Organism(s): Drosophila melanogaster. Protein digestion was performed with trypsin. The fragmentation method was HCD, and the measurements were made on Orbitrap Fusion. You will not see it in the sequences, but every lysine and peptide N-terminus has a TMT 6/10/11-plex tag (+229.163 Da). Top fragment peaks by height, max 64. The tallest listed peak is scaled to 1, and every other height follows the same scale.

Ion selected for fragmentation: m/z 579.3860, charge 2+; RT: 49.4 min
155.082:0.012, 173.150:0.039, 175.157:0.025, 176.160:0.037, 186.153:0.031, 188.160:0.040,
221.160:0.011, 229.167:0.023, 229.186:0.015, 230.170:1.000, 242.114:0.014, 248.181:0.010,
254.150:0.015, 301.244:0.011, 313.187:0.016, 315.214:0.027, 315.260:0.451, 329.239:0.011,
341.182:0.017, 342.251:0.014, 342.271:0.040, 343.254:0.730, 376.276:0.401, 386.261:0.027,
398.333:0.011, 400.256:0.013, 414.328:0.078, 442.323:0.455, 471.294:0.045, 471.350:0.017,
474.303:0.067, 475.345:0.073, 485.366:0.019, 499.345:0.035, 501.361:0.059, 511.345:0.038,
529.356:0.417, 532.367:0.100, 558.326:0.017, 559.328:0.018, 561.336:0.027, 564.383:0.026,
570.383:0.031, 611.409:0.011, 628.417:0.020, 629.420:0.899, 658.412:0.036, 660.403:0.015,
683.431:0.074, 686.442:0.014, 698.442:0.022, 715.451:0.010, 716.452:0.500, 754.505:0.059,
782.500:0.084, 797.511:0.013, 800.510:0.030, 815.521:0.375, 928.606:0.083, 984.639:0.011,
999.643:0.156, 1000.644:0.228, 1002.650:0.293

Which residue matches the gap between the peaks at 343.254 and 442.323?
Gap of 99.069 observed, consistent with residue mass 99.068 for valine (V).

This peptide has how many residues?
7 residues long.

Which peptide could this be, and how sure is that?
IVSPGVK
How sure: 99%
Next best: none found

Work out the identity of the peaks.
{"155.08": "internal PG", "230.17": "intact tag", "242.11": "internal SPG", "254.15": "internal PGV", "315.21": "y4^2", "315.26": "a1", "341.18": "internal VSPG", "343.25": "b1", "376.28": "y1", "414.33": "a2", "442.32": "b2", "475.35": "y2", "501.36": "a3", "511.35": "b3-H2O", "529.36": "b3", "532.37": "y3", "570.38": "parent-H2O^2", "611.41": "y4-H2O", "629.42": "y4", "683.43": "b5", "698.44": "y5-H2O", "716.45": "y5", "754.51": "a6", "782.50": "b6", "797.51": "y6-H2O", "815.52": "y6"}